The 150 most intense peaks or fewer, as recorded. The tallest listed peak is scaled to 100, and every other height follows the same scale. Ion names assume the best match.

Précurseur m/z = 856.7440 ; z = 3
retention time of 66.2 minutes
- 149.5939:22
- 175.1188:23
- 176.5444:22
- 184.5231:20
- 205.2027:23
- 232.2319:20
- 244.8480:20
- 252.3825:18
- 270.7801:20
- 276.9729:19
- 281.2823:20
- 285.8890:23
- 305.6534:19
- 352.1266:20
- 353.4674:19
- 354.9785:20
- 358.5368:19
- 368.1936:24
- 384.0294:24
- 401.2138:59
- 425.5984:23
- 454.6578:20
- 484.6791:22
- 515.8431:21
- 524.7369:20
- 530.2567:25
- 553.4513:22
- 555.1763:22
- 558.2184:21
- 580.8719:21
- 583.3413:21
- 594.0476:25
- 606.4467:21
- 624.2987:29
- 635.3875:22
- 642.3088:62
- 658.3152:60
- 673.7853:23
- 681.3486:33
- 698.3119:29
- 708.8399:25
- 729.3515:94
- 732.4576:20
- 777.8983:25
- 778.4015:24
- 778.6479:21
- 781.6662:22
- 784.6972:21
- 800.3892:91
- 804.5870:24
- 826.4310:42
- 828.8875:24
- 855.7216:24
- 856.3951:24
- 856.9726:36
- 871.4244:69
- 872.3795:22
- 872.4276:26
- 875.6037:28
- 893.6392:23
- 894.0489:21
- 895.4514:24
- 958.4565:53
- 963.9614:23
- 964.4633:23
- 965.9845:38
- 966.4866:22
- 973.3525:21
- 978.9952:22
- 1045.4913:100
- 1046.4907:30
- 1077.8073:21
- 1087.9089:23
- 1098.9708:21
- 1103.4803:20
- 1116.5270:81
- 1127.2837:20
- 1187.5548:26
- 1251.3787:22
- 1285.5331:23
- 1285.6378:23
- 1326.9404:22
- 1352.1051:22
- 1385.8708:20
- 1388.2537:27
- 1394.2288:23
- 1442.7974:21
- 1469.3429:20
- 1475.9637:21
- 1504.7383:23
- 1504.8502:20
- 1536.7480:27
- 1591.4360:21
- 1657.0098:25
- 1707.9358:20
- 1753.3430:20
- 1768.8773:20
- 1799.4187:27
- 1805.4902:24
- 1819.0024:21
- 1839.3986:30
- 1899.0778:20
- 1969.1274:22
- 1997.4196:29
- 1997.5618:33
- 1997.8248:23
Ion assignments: [(175.12, "y1"), (401.21, "y3"), (530.26, "y4"), (658.32, "y5"), (729.35, "y6"), (800.39, "y7"), (871.42, "y8"), (958.46, "y9"), (1045.49, "y10"), (1116.53, "y11"), (1187.55, "y12"), (963.96, "y21^2"), (642.31, "b7"), (826.43, "b9"), (624.30, "b7-H2O"), (895.45, "b10-H2O"), (583.34, "PTTVAL internal"), (872.43, "y8 13C"), (964.46, "y21^2 13C"), (1046.49, "y10 13C")]
Likeliest peptide: GDAPTTVALSGGEGPAAASSAAAQEPER
Chance of being right: 90%
PTMs: none
Elemental formula: C105H170N32O43
Calculated mass: 2567.2100 Da
Mass error: +0.1 ppm
Intensity explained: 33%
Source protein: JmjC domain-containing protein (CHLRE_03g175750v5, A0A2K3DXE4)
Protein positions: 54-81
Taxon: Chlamydomonas reinhardtii
Neutral mass: 2567.210 Da
Residues whose order the peaks leave open: G1-V7, A8-L9, S10-A16, P26-E27

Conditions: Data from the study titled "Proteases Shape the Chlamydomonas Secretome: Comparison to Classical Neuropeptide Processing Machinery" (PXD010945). The material is from Chlamydomonas reinhardtii. Sample conditions: material: soluble secretome of mating gametes; extract: SDS-PAGE gel slice, tryptic digest. The protease here was trypsin. The mass spectrometer used for acquisition was Orbitrap Fusion.